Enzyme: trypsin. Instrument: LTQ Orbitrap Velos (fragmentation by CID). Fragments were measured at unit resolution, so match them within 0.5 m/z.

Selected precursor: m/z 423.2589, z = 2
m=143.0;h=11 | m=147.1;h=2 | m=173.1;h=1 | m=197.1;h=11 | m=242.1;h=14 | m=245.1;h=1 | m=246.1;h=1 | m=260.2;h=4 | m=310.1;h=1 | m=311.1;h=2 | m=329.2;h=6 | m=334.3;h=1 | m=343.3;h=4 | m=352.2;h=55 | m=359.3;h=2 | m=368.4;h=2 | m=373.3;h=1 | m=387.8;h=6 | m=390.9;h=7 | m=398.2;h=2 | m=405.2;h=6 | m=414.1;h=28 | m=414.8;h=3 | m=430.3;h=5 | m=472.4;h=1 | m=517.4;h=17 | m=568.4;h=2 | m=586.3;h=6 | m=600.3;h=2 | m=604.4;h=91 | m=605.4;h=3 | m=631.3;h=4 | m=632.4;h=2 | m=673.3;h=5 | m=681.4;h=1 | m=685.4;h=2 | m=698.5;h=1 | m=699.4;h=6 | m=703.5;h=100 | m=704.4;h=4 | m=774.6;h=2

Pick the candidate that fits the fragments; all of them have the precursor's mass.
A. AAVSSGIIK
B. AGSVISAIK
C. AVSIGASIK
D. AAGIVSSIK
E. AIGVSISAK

A.

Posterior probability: 0.99
Peak annotations: 143.0 -> b2, 147.1 -> y1, 242.1 -> b3, 260.2 -> y2, 329.2 -> b4, 343.3 -> y7-H2O++, 352.2 -> y7++, 373.3 -> y3, 387.8 -> y8++, 398.2 -> b5-H2O, 414.1 -> p-H2O++, 430.3 -> y4, 517.4 -> y5, 568.4 -> b7-H2O, 604.4 -> y6, 605.4 -> y6 M+1, 681.4 -> b8-H2O, 699.4 -> b8, 703.5 -> y7, 704.4 -> y7 M+1, 774.6 -> y8